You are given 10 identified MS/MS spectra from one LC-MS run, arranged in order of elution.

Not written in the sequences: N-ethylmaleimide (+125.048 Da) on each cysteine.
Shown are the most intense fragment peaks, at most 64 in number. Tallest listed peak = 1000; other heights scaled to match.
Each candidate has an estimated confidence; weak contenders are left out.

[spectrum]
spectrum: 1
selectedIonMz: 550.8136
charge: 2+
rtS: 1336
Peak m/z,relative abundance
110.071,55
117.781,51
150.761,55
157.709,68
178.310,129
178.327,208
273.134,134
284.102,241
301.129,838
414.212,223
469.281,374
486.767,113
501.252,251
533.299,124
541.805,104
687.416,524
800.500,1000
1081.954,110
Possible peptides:
#1 YHLSTPVRK: very strong, 99%
Molecular formula: C50H81N15O13
Monoisotopic mass: 1099.6138 Da
Order not shown by the fragments: T5-K9
Interpreted peaks: 687.416: y6 | 800.500: y7 | 469.281: y8²⁺ | 301.129: b2 | 414.212: b3 | 501.252: b4 | 273.134: a2 | 541.805: parent-H2O²⁺ | 110.071: H immonium

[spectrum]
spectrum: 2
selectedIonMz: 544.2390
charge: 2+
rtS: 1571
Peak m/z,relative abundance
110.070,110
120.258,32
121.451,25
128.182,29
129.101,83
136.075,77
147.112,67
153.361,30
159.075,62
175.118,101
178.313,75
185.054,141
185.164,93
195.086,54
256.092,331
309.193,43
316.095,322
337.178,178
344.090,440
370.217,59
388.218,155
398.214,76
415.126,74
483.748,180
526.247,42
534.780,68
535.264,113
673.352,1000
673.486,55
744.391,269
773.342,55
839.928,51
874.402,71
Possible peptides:
#1 DCAPSTPSGK: strong, 90%
Molecular formula: C44H70N12O18S
Monoisotopic mass: 1086.4652 Da
Order not shown by the fragments: D1-C2, P4-T6, P7-G9
Interpreted peaks: 147.112: y1 | 388.218: y4 | 673.352: y7 | 337.178: y7²⁺ | 744.391: y8 | 344.090: b2 | 415.126: b3 | 129.101: y1-H2O | 316.095: a2

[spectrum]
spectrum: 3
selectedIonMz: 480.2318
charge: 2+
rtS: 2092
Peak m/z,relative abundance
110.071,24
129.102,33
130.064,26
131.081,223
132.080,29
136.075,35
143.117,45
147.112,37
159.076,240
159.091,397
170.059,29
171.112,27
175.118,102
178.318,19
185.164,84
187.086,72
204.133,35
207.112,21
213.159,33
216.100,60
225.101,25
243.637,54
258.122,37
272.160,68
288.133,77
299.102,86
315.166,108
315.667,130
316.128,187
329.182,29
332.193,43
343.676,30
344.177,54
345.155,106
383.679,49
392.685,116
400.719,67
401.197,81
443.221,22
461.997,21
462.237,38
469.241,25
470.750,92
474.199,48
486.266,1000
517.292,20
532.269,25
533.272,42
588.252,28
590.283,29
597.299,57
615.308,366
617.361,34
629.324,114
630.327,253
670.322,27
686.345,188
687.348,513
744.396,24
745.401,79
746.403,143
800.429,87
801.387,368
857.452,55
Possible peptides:
#1 SAWEPVDR: very strong, 98%
Molecular formula: C42H62N12O14
Monoisotopic mass: 958.4508 Da
Order not shown by the fragments: S1-A2, P5-V6
Interpreted peaks: 175.118: y1 | 486.266: y4 | 243.637: y4²⁺ | 615.308: y5 | 801.387: y6 | 401.197: y6²⁺ | 159.076: b2 | 345.155: b3 | 474.199: b4 | 670.322: b6 | 469.241: y4-NH3 | 597.299: y5-H2O | 392.685: y6-NH3²⁺ | 131.081: a2 | 258.122: internal-AW | 288.133: internal-WE-CO | 316.128: internal-WE | 159.091: W immonium

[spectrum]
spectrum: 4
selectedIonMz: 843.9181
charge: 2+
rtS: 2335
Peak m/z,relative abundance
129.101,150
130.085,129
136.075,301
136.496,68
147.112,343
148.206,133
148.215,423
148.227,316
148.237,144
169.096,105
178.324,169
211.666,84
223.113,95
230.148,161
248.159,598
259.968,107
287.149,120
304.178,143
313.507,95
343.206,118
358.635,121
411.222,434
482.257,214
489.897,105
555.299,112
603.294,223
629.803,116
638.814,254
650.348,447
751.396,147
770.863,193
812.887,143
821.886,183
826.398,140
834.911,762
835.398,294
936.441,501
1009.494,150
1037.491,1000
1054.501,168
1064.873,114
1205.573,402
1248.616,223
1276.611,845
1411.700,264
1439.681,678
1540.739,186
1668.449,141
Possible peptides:
#1 FRESLSSETPAAYTK: very strong, 99%
Molecular formula: C74H115N19O26
Monoisotopic mass: 1685.8261 Da
Order not shown by the fragments: F1-R2, E3-L5, S6-E8, P10-A11
Interpreted peaks: 147.112: y1 | 248.159: y2 | 411.222: y3 | 482.257: y4 | 650.348: y6 | 751.396: y7 | 1054.501: y10 | 304.178: b2 | 936.441: b8 | 1037.491: b9 | 1205.573: b11 | 603.294: b11²⁺ | 1276.611: b12 | 638.814: b12²⁺ | 1439.681: b13 | 1540.739: b14 | 770.863: b14²⁺ | 129.101: y1-H2O | 130.085: y1-NH3 | 230.148: y2-H2O | 287.149: b2-NH3 | 629.803: b12-H2O²⁺ | 1009.494: a9 | 1248.616: a12 | 834.911: parent-H2O²⁺ | 835.398: parent-NH3²⁺ | 169.096: internal-PA | 136.075: Y immonium

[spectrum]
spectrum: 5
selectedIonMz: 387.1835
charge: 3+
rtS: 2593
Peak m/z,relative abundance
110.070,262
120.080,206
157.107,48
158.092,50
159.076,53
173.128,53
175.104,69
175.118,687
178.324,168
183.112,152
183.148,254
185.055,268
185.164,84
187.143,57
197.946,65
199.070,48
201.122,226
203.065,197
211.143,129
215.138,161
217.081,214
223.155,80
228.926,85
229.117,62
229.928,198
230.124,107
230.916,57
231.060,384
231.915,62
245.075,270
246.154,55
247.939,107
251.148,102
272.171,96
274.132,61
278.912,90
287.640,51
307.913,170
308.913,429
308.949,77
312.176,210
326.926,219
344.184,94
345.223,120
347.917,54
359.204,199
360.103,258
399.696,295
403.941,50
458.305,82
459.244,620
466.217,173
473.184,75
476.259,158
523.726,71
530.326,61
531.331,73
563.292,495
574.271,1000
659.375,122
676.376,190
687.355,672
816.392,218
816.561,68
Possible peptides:
#1 LDDELDFHR: very strong, 99%
Molecular formula: C50H74N14O18
Monoisotopic mass: 1158.5306 Da
Order not shown by the fragments: none
Interpreted peaks: 175.118: y1 | 312.176: y2 | 459.244: y3 | 230.124: y3²⁺ | 574.271: y4 | 287.640: y4²⁺ | 687.355: y5 | 344.184: y5²⁺ | 816.392: y6 | 466.217: y7²⁺ | 523.726: y8²⁺ | 229.117: b2 | 473.184: b4 | 157.107: y1-H2O | 158.092: y1-NH3 | 399.696: y6-H2O²⁺ | 201.122: a2 | 203.065: internal-DD-CO | 217.081: internal-DE-CO | 231.060: internal-DD | 245.075: internal-DE | 360.103: internal-DDE | 110.070: H immonium | 120.080: F immonium

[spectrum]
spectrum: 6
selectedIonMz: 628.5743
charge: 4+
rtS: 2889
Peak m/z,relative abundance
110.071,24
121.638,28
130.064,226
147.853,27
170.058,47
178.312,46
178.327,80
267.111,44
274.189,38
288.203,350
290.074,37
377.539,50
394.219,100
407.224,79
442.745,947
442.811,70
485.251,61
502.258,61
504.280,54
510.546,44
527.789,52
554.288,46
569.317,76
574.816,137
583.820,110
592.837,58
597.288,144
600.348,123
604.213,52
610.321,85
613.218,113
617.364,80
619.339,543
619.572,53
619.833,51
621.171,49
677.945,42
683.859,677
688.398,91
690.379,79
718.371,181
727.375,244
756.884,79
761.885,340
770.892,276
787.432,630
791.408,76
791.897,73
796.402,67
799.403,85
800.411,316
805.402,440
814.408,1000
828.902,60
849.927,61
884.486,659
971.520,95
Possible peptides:
#1 RPTREPAALSSAESSSPPSLSDIR: strong, 90%
Molecular formula: C104H175N33O39
Monoisotopic mass: 2510.2725 Da
Order not shown by the fragments: R1-S11, S19-D22, I23-R24
Interpreted peaks: 288.203: y2 | 690.379: y6 | 787.432: y7 | 394.219: y7²⁺ | 884.486: y8 | 442.745: y8²⁺ | 971.520: y9 | 583.820: b11²⁺ | 619.339: b12²⁺ | 683.859: b13²⁺ | 727.375: b14²⁺ | 485.251: b14³⁺ | 770.892: b15²⁺ | 814.408: b16²⁺ | 574.816: b11-H2O²⁺ | 718.371: b14-H2O²⁺ | 761.885: b15-H2O²⁺ | 805.402: b16-H2O²⁺ | 597.288: internal-PPSLSD

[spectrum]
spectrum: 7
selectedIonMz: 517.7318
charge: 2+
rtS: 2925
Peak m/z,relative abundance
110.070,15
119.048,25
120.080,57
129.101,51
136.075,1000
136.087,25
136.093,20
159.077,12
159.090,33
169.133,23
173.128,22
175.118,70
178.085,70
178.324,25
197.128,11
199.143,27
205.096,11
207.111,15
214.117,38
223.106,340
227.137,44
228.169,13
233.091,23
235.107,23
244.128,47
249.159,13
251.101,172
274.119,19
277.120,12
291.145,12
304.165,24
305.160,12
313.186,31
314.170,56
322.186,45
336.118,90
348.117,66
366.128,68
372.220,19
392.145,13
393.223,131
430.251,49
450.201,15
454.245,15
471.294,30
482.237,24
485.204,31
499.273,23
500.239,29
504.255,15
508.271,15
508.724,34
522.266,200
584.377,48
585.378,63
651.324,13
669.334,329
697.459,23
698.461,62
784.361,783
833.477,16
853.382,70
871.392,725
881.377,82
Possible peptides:
#1 YSDFEAFR: very strong, 99%
Molecular formula: C48H63N11O15
Monoisotopic mass: 1033.4505 Da
Order not shown by the fragments: none
Interpreted peaks: 175.118: y1 | 322.186: y2 | 393.223: y3 | 522.266: y4 | 669.334: y5 | 784.361: y6 | 871.392: y7 | 251.101: b2 | 366.128: b3 | 305.160: y2-NH3 | 504.255: y4-H2O | 651.324: y5-H2O | 853.382: y7-H2O | 233.091: b2-H2O | 348.117: b3-H2O | 223.106: a2 | 508.724: parent-H2O²⁺ | 392.145: internal-DFE | 120.080: F immonium | 136.075: Y immonium

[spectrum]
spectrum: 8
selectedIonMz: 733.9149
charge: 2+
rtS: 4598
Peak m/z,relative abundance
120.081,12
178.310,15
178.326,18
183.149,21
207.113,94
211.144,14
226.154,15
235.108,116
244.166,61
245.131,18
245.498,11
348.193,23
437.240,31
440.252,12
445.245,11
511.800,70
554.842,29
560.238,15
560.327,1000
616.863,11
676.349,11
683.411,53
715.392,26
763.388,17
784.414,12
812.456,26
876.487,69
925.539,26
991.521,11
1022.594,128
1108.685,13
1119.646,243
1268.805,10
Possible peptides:
#1 SFLPPLEPTQLPK: very strong, 99%
Molecular formula: C70H111N15O19
Monoisotopic mass: 1465.8181 Da
Order not shown by the fragments: S1-F2, P8-L11, P12-K13
Interpreted peaks: 244.166: y2 | 683.411: y6 | 812.456: y7 | 925.539: y8 | 1022.594: y9 | 511.800: y9²⁺ | 1119.646: y10 | 560.327: y10²⁺ | 616.863: y11²⁺ | 235.108: b2 | 348.193: b3 | 445.245: b4 | 226.154: y2-H2O | 207.113: a2 | 183.149: internal-LP-CO | 211.144: internal-LP | 437.240: internal-PPLE | 440.252: internal-PTQL | 120.081: F immonium

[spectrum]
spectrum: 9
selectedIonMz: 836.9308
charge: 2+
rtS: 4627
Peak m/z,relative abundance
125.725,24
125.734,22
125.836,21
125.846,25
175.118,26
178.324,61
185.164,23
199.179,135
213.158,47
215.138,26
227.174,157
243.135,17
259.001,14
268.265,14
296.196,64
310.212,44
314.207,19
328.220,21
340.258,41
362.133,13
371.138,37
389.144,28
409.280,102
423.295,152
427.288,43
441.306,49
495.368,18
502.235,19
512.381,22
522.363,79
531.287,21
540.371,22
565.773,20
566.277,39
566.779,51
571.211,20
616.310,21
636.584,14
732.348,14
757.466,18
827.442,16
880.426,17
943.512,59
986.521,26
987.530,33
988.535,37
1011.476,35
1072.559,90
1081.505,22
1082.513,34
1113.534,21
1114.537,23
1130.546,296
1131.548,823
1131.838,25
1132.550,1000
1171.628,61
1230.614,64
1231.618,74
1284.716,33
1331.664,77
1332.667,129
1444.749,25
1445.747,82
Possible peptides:
#1 EMQLVEGELIQLDR: strong, 90%
Molecular formula: C71H121N19O25S
Monoisotopic mass: 1671.8502 Da
Order not shown by the fragments: E1-Q3, G7-E8, Q11-D13
Interpreted peaks: 175.118: y1 | 531.287: y4 | 757.466: y6 | 943.512: y8 | 1072.559: y9 | 1171.628: y10 | 1284.716: y11 | 389.144: b3 | 502.235: b4 | 371.138: b3-H2O | 1011.476: b9-H2O

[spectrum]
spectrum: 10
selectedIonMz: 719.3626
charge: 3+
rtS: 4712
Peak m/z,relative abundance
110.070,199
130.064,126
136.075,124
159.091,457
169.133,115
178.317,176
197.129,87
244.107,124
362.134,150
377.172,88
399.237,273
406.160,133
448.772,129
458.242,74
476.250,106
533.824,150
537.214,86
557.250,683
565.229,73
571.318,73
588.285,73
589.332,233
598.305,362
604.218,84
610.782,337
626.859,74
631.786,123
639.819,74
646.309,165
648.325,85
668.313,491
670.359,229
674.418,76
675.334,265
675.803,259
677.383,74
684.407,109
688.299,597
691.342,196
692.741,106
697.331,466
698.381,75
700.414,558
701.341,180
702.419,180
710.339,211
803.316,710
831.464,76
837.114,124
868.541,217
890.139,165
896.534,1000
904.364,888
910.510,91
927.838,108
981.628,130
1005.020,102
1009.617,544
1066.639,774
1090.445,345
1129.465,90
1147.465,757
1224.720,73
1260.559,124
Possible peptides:
#1 LVRPYAPVIGWTDMPCGR: very strong, 99%
Molecular formula: C98H150N26O25S2
Monoisotopic mass: 2155.0707 Da
Order not shown by the fragments: L1-A6, D13-M14, P15-R18
Interpreted peaks: 557.250: y4 | 803.316: y6 | 904.364: y7 | 1090.445: y8 | 1147.465: y9 | 1260.559: y10 | 700.414: b6 | 399.237: b7²⁺ | 896.534: b8 | 448.772: b8²⁺ | 1009.617: b9 | 1066.639: b10 | 533.824: b10²⁺ | 626.859: b11²⁺ | 677.383: b12²⁺ | 537.214: y8-NH3²⁺ | 565.229: y9-H2O²⁺ | 868.541: a8 | 981.628: a9 | 169.133: internal-PV-CO | 197.129: internal-PV | 244.107: internal-GW | 458.242: internal-IGWT | 136.075: Y immonium | 159.091: W immonium

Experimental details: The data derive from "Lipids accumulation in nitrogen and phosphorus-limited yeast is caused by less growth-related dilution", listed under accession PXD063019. The study covers Yarrowia lipolytica and Rhodotorula toruloides. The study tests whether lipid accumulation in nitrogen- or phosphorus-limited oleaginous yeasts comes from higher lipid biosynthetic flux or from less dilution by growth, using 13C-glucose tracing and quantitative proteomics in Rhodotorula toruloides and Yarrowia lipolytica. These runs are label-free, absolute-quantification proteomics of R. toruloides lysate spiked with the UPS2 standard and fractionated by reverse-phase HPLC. The sample: strain: IFO0880; material: cells; method: label-free data-dependent acquisition, Orbitrap Fusion Lumos. The sample was digested using trypsin. Fragmentation method: HCD.